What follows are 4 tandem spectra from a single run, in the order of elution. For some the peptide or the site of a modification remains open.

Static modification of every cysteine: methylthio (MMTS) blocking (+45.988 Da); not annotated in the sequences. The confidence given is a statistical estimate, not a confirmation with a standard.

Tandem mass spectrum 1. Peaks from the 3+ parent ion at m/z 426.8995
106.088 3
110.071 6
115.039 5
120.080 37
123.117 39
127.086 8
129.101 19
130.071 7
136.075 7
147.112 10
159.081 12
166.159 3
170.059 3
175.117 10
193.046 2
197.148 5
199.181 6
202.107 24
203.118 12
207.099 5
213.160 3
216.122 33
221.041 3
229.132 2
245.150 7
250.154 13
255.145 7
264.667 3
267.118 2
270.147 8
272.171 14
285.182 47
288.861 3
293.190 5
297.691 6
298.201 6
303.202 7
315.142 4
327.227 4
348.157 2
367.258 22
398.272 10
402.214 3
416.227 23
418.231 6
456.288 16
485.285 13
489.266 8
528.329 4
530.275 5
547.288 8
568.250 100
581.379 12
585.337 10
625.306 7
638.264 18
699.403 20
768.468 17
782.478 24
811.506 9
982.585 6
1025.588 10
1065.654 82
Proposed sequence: KFAEAFEAIPR - 80%
Interpreted peaks:
106.088 3 unknown
110.071 6 unknown
115.039 5 unknown
120.080 37 imm(F)
123.117 39 unknown
127.086 8 unknown
129.101 19 unknown
130.071 7 unknown
136.075 7 unknown
147.112 10 unknown
159.081 12 unknown
166.159 3 unknown
170.059 3 unknown
175.117 10 y1
193.046 2 unknown
197.148 5 unknown
199.181 6 unknown
202.107 24 unknown
203.118 12 unknown
207.099 5 unknown
213.160 3 unknown
216.122 33 unknown
221.041 3 unknown
229.132 2 unknown
245.150 7 unknown
250.154 13 unknown
255.145 7 y2-NH3
264.667 3 unknown
267.118 2 unknown
270.147 8 unknown
272.171 14 y2
285.182 47 unknown
288.861 3 unknown
293.190 5 unknown
297.691 6 unknown
298.201 6 unknown
303.202 7 unknown
315.142 4 unknown
327.227 4 unknown
348.157 2 unknown
367.258 22 unknown
398.272 10 unknown
402.214 3 unknown
416.227 23 unknown
418.231 6 unknown
456.288 16 y4
485.285 13 unknown
489.266 8 unknown
528.329 4 unknown
530.275 5 unknown
547.288 8 b5
568.250 100 unknown
581.379 12 unknown
585.337 10 y5
625.306 7 unknown
638.264 18 unknown
699.403 20 unknown
768.468 17 unknown
782.478 24 unknown
811.506 9 unknown
982.585 6 unknown
1025.588 10 unknown
1065.654 82 unknown
Likely co-fragmented peptide: SKWQICADGVK/3 at m/z 427.54, with 147.11 -> y1 | 303.20 -> y3 | 402.21 -> b3 | 418.23 -> y4 | 489.27 -> y5 | 530.28 -> b4 | 638.26 -> y6

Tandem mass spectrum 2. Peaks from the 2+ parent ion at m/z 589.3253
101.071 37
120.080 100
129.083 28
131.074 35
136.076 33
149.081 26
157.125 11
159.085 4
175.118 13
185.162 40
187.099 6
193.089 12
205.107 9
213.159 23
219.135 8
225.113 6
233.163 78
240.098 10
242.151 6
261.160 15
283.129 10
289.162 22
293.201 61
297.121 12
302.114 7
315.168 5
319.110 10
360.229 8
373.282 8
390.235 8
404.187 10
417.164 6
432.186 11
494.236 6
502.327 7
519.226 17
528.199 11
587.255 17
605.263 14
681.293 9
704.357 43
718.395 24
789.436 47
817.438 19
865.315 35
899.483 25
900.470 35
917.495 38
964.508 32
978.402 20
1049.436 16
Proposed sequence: FLQASEELLK - 85%
Interpreted peaks:
101.071 37 imm(Q)
120.080 100 imm(F)
129.083 28 unknown
131.074 35 unknown
136.076 33 unknown
149.081 26 unknown
157.125 11 unknown
159.085 4 unknown
175.118 13 unknown
185.162 40 unknown
187.099 6 unknown
193.089 12 unknown
205.107 9 unknown
213.159 23 unknown
219.135 8 unknown
225.113 6 unknown
233.163 78 a2
240.098 10 unknown
242.151 6 unknown
261.160 15 b2
283.129 10 unknown
289.162 22 unknown
293.201 61 unknown
297.121 12 unknown
302.114 7 unknown
315.168 5 unknown
319.110 10 unknown
360.229 8 unknown
373.282 8 y3
390.235 8 unknown
404.187 10 unknown
417.164 6 int ASEE
432.186 11 unknown
494.236 6 unknown
502.327 7 y4
519.226 17 unknown
528.199 11 unknown
587.255 17 unknown
605.263 14 unknown
681.293 9 unknown
704.357 43 unknown
718.395 24 y6
789.436 47 y7
817.438 19 unknown
865.315 35 unknown
899.483 25 y8-H2O
900.470 35 y8-NH3
917.495 38 y8
964.508 32 unknown
978.402 20 unknown
1049.436 16 unknown

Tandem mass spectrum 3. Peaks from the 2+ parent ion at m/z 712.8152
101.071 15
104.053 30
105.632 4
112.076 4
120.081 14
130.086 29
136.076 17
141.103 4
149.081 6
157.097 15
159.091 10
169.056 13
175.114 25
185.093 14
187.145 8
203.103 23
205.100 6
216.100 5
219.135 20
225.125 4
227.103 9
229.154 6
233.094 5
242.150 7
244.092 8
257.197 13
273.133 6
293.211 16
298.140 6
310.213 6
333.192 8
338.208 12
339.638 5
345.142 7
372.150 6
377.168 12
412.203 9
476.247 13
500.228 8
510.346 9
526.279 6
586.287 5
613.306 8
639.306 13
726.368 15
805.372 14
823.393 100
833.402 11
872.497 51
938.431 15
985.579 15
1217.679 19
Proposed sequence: (pyro)-QLICDPSYVSDR - 95%
Interpreted peaks:
101.071 15 imm(Q)
104.053 30 unknown
105.632 4 unknown
112.076 4 unknown
120.081 14 unknown
130.086 29 unknown
136.076 17 imm(Y)
141.103 4 unknown
149.081 6 unknown
157.097 15 unknown
159.091 10 unknown
169.056 13 unknown
175.114 25 unknown
185.093 14 unknown
187.145 8 unknown
203.103 23 unknown
205.100 6 unknown
216.100 5 unknown
219.135 20 unknown
225.125 4 b2
227.103 9 unknown
229.154 6 unknown
233.094 5 unknown
242.150 7 unknown
244.092 8 unknown
257.197 13 unknown
273.133 6 unknown
293.211 16 unknown
298.140 6 unknown
310.213 6 a3
333.192 8 unknown
338.208 12 b3
339.638 5 unknown
345.142 7 unknown
372.150 6 unknown
377.168 12 unknown
412.203 9 y7²⁺
476.247 13 y4
500.228 8 unknown
510.346 9 unknown
526.279 6 unknown
586.287 5 unknown
613.306 8 unknown
639.306 13 y5
726.368 15 unknown
805.372 14 y7-H2O
823.393 100 y7
833.402 11 unknown
872.497 51 unknown
938.431 15 y8
985.579 15 unknown
1217.679 19 unknown

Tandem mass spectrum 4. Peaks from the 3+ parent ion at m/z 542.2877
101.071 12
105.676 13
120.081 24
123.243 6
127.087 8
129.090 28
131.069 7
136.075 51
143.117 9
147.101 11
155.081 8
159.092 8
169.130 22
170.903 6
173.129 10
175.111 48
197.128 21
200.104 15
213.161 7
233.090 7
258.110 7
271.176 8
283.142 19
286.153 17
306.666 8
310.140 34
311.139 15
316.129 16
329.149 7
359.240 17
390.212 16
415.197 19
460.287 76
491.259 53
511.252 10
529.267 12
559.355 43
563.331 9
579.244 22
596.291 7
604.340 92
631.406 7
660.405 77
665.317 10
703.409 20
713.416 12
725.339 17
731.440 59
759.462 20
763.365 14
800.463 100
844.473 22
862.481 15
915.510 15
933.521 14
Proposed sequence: YSAQEIAMATVTALR - 90%
Interpreted peaks:
101.071 12 imm(Q)
105.676 13 unknown
120.081 24 unknown
123.243 6 unknown
127.087 8 unknown
129.090 28 unknown
131.069 7 unknown
136.075 51 imm(Y)
143.117 9 unknown
147.101 11 unknown
155.081 8 unknown
159.092 8 unknown
169.130 22 unknown
170.903 6 unknown
173.129 10 unknown
175.111 48 unknown
197.128 21 unknown
200.104 15 unknown
213.161 7 unknown
233.090 7 b2-H2O
258.110 7 unknown
271.176 8 y2-NH3
283.142 19 unknown
286.153 17 unknown
306.666 8 unknown
310.140 34 unknown
311.139 15 unknown
316.129 16 unknown
329.149 7 unknown
359.240 17 y3
390.212 16 unknown
415.197 19 unknown
460.287 76 y4
491.259 53 unknown
511.252 10 unknown
529.267 12 unknown
559.355 43 y5
563.331 9 unknown
579.244 22 b5
596.291 7 unknown
604.340 92 unknown
631.406 7 unknown
660.405 77 y6
665.317 10 unknown
703.409 20 unknown
713.416 12 unknown
725.339 17 unknown
731.440 59 y7
759.462 20 unknown
763.365 14 b7
800.463 100 unknown
844.473 22 y8-H2O
862.481 15 y8
915.510 15 y9-H2O
933.521 14 y9

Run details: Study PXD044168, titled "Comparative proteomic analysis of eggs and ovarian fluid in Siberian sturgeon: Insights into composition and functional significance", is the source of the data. The biological source of the sample is Acipenser baerii. Cleaved with trypsin. Instrument of acquisition: Orbitrap Exploris 480.